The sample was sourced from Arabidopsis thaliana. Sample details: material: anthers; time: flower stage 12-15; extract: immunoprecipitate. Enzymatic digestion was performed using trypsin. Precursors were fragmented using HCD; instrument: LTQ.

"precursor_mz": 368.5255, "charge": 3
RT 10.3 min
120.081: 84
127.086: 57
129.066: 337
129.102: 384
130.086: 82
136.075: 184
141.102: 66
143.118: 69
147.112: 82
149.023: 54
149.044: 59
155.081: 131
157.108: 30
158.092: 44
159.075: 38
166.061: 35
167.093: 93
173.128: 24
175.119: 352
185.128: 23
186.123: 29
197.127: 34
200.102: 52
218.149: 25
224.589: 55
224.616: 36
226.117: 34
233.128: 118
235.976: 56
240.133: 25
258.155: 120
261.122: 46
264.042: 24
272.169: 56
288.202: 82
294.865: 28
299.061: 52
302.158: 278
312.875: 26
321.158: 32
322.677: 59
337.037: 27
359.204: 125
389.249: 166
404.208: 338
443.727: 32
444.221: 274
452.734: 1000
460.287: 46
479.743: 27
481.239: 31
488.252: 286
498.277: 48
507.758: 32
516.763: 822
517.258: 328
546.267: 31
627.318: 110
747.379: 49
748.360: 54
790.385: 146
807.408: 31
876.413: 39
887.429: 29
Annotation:
y1 175.119
y3 359.204
y4 2+ 258.155
y5 2+ 322.677
y6 807.408
y6 2+ 404.208
y7 2+ 452.734
y7 3+ 302.158
y8 2+ 488.252
y9 2+ 516.763
b2 129.066
b3 200.102
y1-H2O 157.108
y1-NH3 158.092
y4-NH3 498.277
y5-NH3 627.318
y6-NH3 790.385
y7-NH3 887.429
y7-H2O 2+ 443.727
y7-NH3 2+ 444.221
y8-NH3 2+ 479.743
y9-H2O 2+ 507.758
internal GAP 226.117
internal PY-CO 233.128
internal PY 261.122
internal PYER 546.267
immonium Y 136.075
Likeliest peptide: AGAPYERPSR, 99%
Mods: none
Chemical formula: C47H74N16O15
Mass error: +2.5 ppm
Share of listed intensity explained: 66%
Bonds covered: 8 of 9
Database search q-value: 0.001
Residues the ladder does not order: P8-S9